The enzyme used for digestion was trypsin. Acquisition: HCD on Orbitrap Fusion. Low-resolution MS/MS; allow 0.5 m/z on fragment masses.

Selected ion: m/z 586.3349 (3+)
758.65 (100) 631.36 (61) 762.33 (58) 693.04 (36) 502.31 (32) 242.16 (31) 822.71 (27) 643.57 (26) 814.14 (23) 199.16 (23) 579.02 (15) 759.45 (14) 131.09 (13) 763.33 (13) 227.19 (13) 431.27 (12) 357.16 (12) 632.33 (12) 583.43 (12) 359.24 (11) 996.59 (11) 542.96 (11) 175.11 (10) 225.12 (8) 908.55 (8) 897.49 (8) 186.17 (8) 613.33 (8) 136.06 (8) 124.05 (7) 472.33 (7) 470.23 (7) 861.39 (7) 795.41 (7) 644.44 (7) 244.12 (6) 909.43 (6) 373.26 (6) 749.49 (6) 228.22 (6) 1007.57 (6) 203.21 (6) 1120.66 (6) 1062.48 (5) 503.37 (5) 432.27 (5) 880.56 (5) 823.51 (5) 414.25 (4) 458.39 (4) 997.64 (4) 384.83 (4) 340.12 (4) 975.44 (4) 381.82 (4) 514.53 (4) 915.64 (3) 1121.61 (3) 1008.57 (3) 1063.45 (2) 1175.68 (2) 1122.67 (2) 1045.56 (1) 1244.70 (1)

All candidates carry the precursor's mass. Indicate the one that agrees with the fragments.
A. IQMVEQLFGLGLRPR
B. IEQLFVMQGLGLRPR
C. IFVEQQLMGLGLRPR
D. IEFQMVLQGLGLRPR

The answer is IQMVEQLFGLGLRPR, option A. Count of matched b and y ions: 13 for A, 6 for B, 3 for C and 4 for D.

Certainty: 99%
Peak identities: 175.11 y1+ | 225.12 b2-NH3+ | 242.16 b2+ | 373.26 b3+ | 384.83 y7++ | 458.39 y8++ | 472.33 b4+ | 579.02 y10++ | 583.43 b5-H2O+ | 643.57 y11++ | 693.04 y12++ | 749.49 y13-H2O++ | 758.65 y13++ | 822.71 y14++ | 915.64 y8+